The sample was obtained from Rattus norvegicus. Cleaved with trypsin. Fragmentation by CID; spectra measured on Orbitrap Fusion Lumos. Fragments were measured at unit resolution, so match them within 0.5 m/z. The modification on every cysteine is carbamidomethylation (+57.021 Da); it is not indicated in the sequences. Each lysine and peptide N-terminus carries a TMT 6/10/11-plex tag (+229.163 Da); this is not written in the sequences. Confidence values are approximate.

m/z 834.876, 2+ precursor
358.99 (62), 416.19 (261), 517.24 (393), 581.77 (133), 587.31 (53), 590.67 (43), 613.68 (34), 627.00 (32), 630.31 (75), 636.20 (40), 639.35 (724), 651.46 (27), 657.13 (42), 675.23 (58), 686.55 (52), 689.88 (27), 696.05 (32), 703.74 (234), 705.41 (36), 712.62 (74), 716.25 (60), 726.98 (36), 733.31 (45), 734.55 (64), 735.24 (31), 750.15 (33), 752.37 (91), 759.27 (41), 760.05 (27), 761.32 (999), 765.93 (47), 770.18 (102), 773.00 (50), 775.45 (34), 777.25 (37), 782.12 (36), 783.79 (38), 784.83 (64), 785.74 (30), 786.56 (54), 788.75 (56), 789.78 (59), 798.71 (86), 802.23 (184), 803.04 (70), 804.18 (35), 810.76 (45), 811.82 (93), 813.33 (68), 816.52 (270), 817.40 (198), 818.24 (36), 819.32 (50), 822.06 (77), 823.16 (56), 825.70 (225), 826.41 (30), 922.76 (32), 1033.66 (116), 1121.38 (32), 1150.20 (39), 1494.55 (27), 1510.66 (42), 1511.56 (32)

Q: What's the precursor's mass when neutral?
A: Subtract 1.00728 from the m/z and multiply the result by 2: 1667.737 Da.

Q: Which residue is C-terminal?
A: That is glutamate (E).

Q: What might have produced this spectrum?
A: {"KEDSDEDEDE": 0.99}

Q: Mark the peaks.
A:
761.32  b9^2
639.35  b7^2
517.24  b5^2
703.74  b8^2
825.70  p-18^2
581.77  b6^2
1033.66  b5
752.37  b9-18^2
587.31  b1
733.31  y6-18
636.20  y5